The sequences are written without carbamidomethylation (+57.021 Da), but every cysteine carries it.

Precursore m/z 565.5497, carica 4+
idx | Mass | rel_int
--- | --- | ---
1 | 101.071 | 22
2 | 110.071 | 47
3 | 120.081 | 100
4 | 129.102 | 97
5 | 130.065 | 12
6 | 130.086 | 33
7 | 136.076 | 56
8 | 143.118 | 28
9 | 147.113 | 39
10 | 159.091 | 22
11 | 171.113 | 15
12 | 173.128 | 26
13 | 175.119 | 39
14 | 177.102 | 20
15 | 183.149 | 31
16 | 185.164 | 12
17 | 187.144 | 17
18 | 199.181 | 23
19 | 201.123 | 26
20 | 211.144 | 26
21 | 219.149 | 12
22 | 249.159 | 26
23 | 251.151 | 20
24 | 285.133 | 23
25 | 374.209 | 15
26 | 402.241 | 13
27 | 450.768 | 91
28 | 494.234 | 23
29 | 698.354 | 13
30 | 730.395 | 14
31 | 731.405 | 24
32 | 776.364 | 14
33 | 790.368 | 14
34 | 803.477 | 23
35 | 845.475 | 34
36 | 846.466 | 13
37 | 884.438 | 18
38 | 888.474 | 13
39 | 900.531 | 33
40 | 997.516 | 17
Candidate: LHQDPGQPLYILWNAHTQK
Assignment confidence: 90%
Mass error: +4.4 ppm
Cleavages seen: 7 of 18
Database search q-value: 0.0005
Source protein: C-myc promoter-binding protein (DENND4A, Q7Z401)
Protein positions: 1727-1745
Species: Homo sapiens
Observed mass: 2258.170 Da
Ion assignments:
101.07 imm(Q)
110.07 imm(H)
129.10 y1-H2O
130.09 y1-NH3
136.08 imm(Y)
147.11 y1
159.09 imm(W)
251.15 b2
374.21 int(PLY)
494.23 b4
698.35 y6
776.36 b7
884.44 y7
997.52 y8

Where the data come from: The sample is from Homo sapiens. Conditions of this sample: strain: VCaP; material: prostate cancer cell line. Digestion of the proteins employed trypsin. Spectra from Q Exactive Plus, fragmentation method HCD.